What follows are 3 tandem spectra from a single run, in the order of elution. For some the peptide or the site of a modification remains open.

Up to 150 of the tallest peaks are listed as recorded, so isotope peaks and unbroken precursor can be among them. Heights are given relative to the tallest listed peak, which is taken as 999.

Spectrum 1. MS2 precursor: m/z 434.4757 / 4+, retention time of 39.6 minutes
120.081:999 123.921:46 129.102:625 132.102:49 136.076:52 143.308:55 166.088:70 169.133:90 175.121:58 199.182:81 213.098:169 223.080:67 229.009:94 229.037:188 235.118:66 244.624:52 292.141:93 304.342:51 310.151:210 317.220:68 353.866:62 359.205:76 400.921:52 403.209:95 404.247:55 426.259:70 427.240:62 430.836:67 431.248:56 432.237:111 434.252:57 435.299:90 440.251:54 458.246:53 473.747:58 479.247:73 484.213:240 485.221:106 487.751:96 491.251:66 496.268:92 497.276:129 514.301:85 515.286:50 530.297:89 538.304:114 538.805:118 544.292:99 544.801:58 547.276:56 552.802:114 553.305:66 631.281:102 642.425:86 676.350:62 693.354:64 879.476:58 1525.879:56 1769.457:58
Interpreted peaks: 213.098 y2, 310.151 y3, 484.213 y5, 631.281 y6, 432.237 b7^2+, 496.268 b8^2+, 552.802 b9^2+, 292.141 y3-18, 487.751 b8-17^2+, 544.292 b9-17^2+, 120.081 imm F, 485.221 y5 isotope, 553.305 b9^2+ isotope
Sequence: KDKSKEFQLFSSPHG (90%)
Calculated monoisotopic mass: 1733.8737 Da; Protein match: Serotransferrin (TF, P02787); Position in protein: 295-309; Taxon: Homo sapiens

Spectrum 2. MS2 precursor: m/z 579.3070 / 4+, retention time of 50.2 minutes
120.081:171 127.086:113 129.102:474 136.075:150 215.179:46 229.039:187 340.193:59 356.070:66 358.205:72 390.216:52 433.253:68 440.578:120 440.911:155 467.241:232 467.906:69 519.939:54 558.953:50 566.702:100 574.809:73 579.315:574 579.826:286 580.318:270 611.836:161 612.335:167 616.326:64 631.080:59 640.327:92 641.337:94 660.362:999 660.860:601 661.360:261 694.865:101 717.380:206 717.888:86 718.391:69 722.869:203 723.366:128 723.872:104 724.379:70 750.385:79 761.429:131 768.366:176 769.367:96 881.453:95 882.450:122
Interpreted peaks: 641.337 y6, 611.836 y12^2+, 660.362 y13^2+, 440.578 y13^3+, 717.380 y14^2+, 768.366 b7, 881.453 b8, 574.809 precursor-18^4+, 120.081 imm F, 136.075 imm Y, 440.911 y13^3+ isotope, 612.335 y12^2+ isotope, 660.860 y13^2+ isotope, 661.360 y13^2+ 2nd isotope, 717.888 y14^2+ isotope, 718.391 y14^2+ 2nd isotope, 769.367 b7 isotope
Sequence: KYGQFSGLNPGGRPITPPRNSA (60%)

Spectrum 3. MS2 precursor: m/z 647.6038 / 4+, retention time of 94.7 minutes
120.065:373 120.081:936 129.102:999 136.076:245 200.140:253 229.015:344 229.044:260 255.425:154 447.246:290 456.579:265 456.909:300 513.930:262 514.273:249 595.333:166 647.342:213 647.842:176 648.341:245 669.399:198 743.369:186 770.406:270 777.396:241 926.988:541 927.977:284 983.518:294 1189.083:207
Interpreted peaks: 120.065 y1, 777.396 b6, 456.579 b11^3+, 770.406 b13^2+, 513.930 b13^3+, 926.988 b16^2+, 983.518 b17^2+, 120.081 imm F
Sequence: KLC[Carbamidomethyl]FLDKVEPHATIAEIKNLFT (90%)
Calculated monoisotopic mass: 2586.3880 Da; Protein match: Very-long-chain enoyl-CoA reductase (TECR, Q9NZ01); Position in protein: 16-37; Taxon: Homo sapiens

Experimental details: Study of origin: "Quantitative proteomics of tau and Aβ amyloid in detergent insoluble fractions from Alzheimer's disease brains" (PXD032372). The sample originates from Homo sapiens. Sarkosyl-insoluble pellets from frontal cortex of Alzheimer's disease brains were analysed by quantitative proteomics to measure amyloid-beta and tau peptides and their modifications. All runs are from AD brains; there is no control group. The sample: material: frontal cortex; clinical group: Alzheimer's disease. The digestion used Lys-N. Recorded with HCD fragmentation (instrument: Orbitrap Eclipse).